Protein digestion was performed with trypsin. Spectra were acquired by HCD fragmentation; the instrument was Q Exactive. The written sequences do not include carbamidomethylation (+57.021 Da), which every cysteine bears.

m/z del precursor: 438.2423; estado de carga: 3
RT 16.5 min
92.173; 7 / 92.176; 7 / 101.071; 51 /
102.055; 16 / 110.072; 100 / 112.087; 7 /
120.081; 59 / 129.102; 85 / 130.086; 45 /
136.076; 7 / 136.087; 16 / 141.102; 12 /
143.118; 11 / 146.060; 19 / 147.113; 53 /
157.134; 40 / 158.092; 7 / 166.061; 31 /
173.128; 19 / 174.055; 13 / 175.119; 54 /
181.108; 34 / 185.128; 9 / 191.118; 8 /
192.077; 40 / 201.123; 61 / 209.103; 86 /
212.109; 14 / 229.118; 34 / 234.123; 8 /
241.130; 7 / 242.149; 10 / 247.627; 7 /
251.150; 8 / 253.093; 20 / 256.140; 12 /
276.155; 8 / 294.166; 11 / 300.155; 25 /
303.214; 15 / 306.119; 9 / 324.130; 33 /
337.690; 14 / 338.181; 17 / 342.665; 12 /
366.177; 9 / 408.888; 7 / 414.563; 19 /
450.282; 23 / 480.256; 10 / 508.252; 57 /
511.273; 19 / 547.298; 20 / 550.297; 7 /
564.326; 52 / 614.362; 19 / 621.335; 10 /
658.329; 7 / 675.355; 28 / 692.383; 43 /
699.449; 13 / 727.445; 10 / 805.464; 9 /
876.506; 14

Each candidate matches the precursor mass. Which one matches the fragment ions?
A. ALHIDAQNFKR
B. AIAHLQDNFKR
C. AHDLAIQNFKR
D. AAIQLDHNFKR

Candidate C. Matched b and y ions: 8 for A, 6 for B, 11 for C and 5 for D.

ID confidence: 99%
Marked peaks: 175.12: y1+ | 303.21: y2+ | 450.28: y3+ | 564.33: y4+ | 692.38: y5+ | 805.46: y6+ | 876.51: y7+ | 414.56: y10+++ | 209.10: b2+ | 324.13: b3+ | 508.25: b5+ | 621.34: b6+ | 158.09: y1-NH3+ | 547.30: y4-NH3+ | 675.36: y5-NH3+ | 338.18: y5-NH3++ | 306.12: b3-H2O+ | 181.11: a2+ | 480.26: a5+ | 157.13: internal-LA-CO | 185.13: internal-LA | 201.12: internal-DL-CO | 229.12: internal-DL | 242.15: internal-IQ | 253.09: internal-HD | 300.16: internal-DLA | 366.18: internal-HDL | 101.07: immonium Q | 110.07: immonium H | 112.09: immonium R-NH3 | 120.08: immonium F